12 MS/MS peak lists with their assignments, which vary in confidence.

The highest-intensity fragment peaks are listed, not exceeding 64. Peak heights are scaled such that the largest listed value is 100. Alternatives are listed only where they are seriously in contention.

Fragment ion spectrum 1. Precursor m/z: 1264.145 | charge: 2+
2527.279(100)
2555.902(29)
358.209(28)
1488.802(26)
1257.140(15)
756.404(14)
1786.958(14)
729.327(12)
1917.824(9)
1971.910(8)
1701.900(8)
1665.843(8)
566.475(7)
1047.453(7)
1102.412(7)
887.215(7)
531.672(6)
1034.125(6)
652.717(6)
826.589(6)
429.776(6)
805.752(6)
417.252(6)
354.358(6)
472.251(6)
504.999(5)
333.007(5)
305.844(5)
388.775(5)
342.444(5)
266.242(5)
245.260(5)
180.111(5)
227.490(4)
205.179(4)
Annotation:
358.21 y3 +PNK
472.25 y4 +N
756.40 y7 +GNL
1786.96 y16
2527.28 p
Match: [Gln->pyro-Glu]-QKVEGSEPTTPFNLFIGNLNPNK [low, 60%]

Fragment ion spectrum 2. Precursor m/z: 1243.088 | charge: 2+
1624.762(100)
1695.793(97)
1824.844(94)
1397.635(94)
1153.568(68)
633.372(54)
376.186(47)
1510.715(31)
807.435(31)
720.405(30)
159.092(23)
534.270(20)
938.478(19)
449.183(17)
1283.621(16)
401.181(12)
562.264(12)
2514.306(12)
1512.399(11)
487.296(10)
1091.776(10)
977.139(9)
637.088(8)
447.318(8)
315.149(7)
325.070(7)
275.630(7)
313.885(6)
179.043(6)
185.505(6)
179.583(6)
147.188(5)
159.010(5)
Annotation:
633.37 y5
720.41 y6 +S
807.44 y7 +S
938.48 y8 +M
1153.57 y10 +SQ
1397.64 y12 +DE
1510.72 y13 +L
1624.76 y14 +N
1695.79 y15 +A
1824.84 y16 +E
376.19 b3 +IFD
562.26 b4 +W
534.27 a4
401.18 internal DWV
449.18 internal FDW
159.09 immonium W
Match: IFDWVEANLDESQMSSPTFLR [high, 99%]
Mods: none
From protein: Eukaryotic translation initiation factor 4 gamma 3 (Eif4g3, Q80XI3)
Order not shown by the fragments: I1-D3, D10-E11, S12-Q13, P17-R21

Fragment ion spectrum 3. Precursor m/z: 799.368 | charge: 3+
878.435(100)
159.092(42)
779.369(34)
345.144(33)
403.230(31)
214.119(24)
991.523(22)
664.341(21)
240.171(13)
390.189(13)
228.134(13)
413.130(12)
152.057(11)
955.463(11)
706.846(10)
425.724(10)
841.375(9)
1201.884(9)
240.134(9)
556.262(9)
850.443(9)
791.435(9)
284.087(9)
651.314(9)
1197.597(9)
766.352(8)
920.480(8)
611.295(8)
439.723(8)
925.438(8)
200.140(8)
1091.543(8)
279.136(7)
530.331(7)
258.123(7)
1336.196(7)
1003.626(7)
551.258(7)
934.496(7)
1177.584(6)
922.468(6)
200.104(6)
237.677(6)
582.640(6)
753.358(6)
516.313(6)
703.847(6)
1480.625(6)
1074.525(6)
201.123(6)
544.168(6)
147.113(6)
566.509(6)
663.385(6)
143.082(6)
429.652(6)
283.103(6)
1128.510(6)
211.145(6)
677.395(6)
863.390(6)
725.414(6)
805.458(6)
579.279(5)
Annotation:
147.11 y1 +K
551.26 y5
664.34 y6 +I
779.37 y7 +D
390.19 y7 2+
841.38 b8-NH3
Match: TITFHSNGDTSFPDPDIMAAMK [low, 60%]

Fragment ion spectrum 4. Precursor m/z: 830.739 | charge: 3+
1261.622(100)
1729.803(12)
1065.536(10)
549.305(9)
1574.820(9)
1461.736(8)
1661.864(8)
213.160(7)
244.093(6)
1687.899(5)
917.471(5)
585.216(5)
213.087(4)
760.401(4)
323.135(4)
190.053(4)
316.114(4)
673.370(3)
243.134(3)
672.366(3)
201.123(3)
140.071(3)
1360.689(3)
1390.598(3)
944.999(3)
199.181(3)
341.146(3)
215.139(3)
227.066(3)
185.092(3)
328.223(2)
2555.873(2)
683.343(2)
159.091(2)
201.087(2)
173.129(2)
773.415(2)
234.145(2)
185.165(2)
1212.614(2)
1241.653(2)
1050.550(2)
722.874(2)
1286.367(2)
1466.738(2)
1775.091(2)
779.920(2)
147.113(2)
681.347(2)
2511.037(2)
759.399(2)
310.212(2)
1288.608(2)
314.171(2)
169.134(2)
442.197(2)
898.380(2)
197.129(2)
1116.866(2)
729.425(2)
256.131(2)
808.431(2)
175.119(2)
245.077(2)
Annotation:
147.11 y1 +K
234.15 y2 +S
549.31 y5 +PAF
1261.62 y11
1360.69 y12 +V
1461.74 y13 +T
1574.82 y14 +L
1687.90 y15 +L
213.09 b2-H2O
341.15 b3-H2O
585.22 b5-H2O
898.38 b8-H2O
169.13 internal VP-CO
173.13 internal TV-CO
197.13 internal VP
201.09 internal EA
201.12 internal TV
215.14 internal LT
227.07 internal DE-H2O
243.13 internal EL
244.09 internal QD
245.08 internal DE
310.21 internal LLT-H2O
314.17 internal AEL
316.11 internal DEA
328.22 internal LLT
159.09 immonium W
Match: ETQDEAELLTVPDGWKEPAFSK [fairly high, 90%]
Mods: none
From protein: KRR1 small subunit processome component homolog (Krr1, Q8BGA5)
Order not shown by the fragments: E1-E7, P12-E17, P18-F20

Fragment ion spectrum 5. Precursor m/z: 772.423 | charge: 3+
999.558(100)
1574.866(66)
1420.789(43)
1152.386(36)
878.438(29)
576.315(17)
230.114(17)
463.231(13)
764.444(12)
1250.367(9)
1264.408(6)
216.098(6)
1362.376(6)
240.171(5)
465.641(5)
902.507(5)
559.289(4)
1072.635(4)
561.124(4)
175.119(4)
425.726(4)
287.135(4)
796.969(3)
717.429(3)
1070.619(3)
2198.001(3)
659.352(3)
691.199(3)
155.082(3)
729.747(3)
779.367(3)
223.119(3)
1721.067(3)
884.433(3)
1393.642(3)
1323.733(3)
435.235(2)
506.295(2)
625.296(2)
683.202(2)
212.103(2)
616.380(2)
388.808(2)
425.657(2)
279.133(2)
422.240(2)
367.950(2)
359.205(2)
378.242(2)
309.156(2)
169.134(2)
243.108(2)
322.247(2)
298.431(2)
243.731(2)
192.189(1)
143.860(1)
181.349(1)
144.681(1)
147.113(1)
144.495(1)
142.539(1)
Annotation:
175.12 y1 +R
616.38 y5
717.43 y6 +T
902.51 y8 +GQ
999.56 y9 +P
1323.73 y12 +PNL
1420.79 y13 +P
1574.87 y15 +PG
216.10 b2 +NT
287.14 b3 +A
625.30 b7-NH3
878.44 b10-NH3
155.08 internal PG
212.10 internal PN
230.11 internal QT
243.11 internal NGA
309.16 internal PPN
422.24 internal PPNL
463.23 internal PGPPN
576.32 internal PGPPNL
Match: NTALNGAVPGPPNLPGQTTIQVR [fairly high, 90%]
Mods: none
From protein: RNA-binding protein MEX3B (Mex3b, Q69Z36)
Order not shown by the fragments: N1-T2, L4-V8, P9-G10, P12-L14, G16-Q17, T19-V22

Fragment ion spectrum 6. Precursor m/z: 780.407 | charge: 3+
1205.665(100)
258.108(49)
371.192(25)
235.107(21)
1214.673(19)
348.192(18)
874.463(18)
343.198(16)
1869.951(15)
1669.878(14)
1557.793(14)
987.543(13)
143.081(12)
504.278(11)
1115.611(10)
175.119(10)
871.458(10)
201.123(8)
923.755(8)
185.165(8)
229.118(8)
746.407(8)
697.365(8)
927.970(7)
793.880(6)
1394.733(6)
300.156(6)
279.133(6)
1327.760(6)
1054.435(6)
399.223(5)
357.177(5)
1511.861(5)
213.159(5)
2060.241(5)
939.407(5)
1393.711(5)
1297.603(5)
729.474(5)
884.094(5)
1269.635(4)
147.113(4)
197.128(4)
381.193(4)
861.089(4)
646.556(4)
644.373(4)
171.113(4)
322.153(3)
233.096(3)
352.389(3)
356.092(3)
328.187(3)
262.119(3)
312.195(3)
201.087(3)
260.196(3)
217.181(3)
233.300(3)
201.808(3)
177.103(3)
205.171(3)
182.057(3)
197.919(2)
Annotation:
147.11 y1 +K
260.20 y2 +L
1205.67 y10
1393.71 y12 +GM
697.37 y12 2+
1669.88 y14 +LY
1869.95 y16 +EA
143.08 b2 +AA
258.11 b3 +D
371.19 b4 +L
343.20 a4
300.16 internal ADL
328.19 internal DLV
348.19 internal ALY
399.22 internal ADLV
Match: AADLVEALYGMPHNNQEIILK [fairly high, 90%]
Mods: none
Order not shown by the fragments: E6-A7, L8-Y9, G10-M11, P12-I19

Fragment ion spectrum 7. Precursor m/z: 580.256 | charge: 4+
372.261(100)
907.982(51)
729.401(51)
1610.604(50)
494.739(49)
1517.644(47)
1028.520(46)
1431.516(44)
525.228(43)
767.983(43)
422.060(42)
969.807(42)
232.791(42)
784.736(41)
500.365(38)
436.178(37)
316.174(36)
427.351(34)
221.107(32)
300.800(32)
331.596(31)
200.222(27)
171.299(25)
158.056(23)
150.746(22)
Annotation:
372.26 y3 +PKK
316.17 y6 2+ +SGD
494.74 y11 2+
Match: QKANEEDEQEEGGDGASGDPKK [low, 60%]

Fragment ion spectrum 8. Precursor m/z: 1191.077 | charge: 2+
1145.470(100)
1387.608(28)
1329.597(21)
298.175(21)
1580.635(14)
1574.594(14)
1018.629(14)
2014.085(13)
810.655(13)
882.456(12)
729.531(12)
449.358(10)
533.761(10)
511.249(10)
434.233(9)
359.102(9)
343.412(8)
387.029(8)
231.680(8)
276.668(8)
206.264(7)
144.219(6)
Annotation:
1145.47 y11
1329.60 y13 +AL
298.18 b3 +TPV
882.46 b8
Match: TPVVQDLELGALPEEAAGGDEDR [low, 60%]

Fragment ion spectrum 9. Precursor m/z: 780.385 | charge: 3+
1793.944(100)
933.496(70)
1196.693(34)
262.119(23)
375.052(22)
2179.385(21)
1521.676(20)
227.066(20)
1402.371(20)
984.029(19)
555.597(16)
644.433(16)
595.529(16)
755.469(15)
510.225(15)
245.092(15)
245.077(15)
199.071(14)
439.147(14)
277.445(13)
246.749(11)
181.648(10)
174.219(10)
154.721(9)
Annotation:
1196.69 y10
1793.94 y15
245.08 b2 +ED
227.07 b2-H2O
Match: EDETATEETHPVSWKPEIIK [low, 60%]

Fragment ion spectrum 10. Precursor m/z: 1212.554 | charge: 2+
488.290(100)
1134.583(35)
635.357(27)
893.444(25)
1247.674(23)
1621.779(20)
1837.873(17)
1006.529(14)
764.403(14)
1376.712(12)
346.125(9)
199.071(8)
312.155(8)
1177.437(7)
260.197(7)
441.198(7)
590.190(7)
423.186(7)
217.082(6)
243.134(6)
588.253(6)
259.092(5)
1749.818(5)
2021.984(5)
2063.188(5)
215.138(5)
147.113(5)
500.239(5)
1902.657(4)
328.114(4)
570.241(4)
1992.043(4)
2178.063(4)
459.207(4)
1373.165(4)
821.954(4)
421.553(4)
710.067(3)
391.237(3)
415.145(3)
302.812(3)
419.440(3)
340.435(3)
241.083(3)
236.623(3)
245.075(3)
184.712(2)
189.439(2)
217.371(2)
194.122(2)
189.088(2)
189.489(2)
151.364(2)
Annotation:
147.11 y1 +K
260.20 y2 +L
391.24 y3 +M
488.29 y4 +P
635.36 y5 +F
764.40 y6 +E
893.44 y7 +E
1006.53 y8 +L
1134.58 y9 +Q
1247.67 y10 +L
1376.71 y11 +E
1749.82 y14 +EDE
243.13 b2 +EL
459.21 b4 +SE
588.25 b5 +E
1177.44 b10
312.16 b3-H2O
441.20 b4-H2O
570.24 b5-H2O
215.14 a2
189.09 internal SE-CO
199.07 internal SE-H2O
217.08 internal SE
241.08 internal EE-H2O
245.08 internal ED
259.09 internal EE
328.11 internal SEE-H2O
346.13 internal SEE
500.24 internal EELQ
Match: ELSEESEDEELQLEEFPMLK [high, 99%]
Mods: none
From protein: DnaJ homolog subfamily C member 2 (Dnajc2, P54103)
Order not shown by the fragments: E1-L2, S3-E4, E7-E9

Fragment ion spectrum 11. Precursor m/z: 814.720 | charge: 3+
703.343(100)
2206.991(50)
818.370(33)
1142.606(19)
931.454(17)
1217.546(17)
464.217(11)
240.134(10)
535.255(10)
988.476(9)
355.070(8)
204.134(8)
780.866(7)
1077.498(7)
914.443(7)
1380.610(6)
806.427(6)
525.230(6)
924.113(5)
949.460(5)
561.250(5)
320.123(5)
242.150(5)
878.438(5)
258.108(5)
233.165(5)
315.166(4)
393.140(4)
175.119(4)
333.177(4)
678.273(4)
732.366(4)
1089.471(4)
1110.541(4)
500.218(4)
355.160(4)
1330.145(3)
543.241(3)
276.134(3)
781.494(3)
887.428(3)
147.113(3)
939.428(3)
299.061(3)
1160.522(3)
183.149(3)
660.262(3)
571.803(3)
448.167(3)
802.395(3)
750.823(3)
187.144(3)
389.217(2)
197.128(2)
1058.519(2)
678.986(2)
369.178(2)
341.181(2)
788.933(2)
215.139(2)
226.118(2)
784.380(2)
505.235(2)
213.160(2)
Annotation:
147.11 y1 +K
204.13 y2 +G
333.18 y3 +E
464.22 y4 +M
535.26 y5 +A
703.34 y7 +PA
818.37 y8 +D
931.45 y9 +L
988.48 y10 +G
1160.52 y12 +GD
1217.55 y13 +G
1380.61 y14 +Y
448.17 b5
561.25 b6 +I
802.40 b8 +IQ
949.46 b9 +F
315.17 y3-H2O
258.11 b3-H2O
543.24 b6-H2O
784.38 b8-H2O
240.13 internal PAA
242.15 internal IQ
276.13 internal QF
355.16 internal DPAA
389.22 internal IQF
393.14 internal YGGD
500.22 internal PAAME
Match: SSTGDIIQFIYGGDGLDPAAMEGK [high, 99%]
Mods: none
From protein: DNA-directed RNA polymerase subunit (Polr3a, B2RXC6)
Order not shown by the fragments: S1-D5, I7-Q8, G13-D14, P18-A19

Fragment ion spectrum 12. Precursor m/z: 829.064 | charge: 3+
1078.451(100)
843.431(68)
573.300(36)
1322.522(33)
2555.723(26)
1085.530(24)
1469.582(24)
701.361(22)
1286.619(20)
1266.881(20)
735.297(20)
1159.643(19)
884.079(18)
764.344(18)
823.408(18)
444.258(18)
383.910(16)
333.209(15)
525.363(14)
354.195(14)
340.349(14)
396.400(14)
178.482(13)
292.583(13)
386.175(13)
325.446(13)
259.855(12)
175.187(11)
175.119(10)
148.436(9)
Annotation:
175.12 y1 +R
444.26 y4 +TPA
573.30 y5 +E
701.36 y6 +Q
843.43 y8 +AA
1085.53 y11 +GGQ
1286.62 b12
823.41 b8-NH3
Match: KPSLEGVEETESNGGQAAQETPAR [fairly high, 90%]
Mods: none
From protein: Unconventional myosin-IXb (Myo9b, Q9QY06)
Order not shown by the fragments: K1-S12, G14-Q16, T21-A23

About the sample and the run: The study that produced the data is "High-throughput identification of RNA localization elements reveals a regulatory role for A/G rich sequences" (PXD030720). Taxonomy: Mus musculus. Protease used: trypsin. Acquisition instrument: Q Exactive HF. Processing: isotope clusters collapsed and converted to charge 1; other peaks left as measured.